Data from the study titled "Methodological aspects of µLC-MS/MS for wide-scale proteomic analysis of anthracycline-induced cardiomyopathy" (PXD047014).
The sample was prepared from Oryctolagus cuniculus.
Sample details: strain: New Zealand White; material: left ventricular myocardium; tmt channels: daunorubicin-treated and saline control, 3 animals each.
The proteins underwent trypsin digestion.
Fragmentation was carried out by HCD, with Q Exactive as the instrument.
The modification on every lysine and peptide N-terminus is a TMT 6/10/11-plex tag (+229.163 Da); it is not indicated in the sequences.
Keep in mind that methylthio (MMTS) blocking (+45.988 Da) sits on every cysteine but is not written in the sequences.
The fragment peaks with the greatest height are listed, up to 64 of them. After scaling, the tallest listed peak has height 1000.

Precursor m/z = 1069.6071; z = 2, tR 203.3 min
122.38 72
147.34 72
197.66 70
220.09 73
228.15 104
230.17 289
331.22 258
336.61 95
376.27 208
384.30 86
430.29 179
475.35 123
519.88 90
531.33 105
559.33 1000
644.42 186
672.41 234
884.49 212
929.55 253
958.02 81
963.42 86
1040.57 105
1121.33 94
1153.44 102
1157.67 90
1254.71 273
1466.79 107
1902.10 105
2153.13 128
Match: TVEIPDPVEPEEVVK (high, 99%)
Modified residues: only the fixed ones
Molecular formula: C91[13C]8H162N18[15N]2O31
Theoretical neutral mass: 2137.1924 Da
Error: +3.4 ppm
Intensity explained: 70%
Bonds covered: 8 of 14
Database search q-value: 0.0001
Protein: Protein-glutamine gamma-glutamyltransferase 2 (TGM2, A0A5F9DRZ3)
Position in protein: 787-801
Taxon: Oryctolagus cuniculus
Assignments:
  230.17 whole tag
  331.22 b1
  376.27 y1
  430.29 b2
  475.35 y2
  531.33 a3
  559.33 b3
  644.42 a4
  672.41 b4
  884.49 b6
  929.55 y6
  1254.71 y9
  1466.79 y11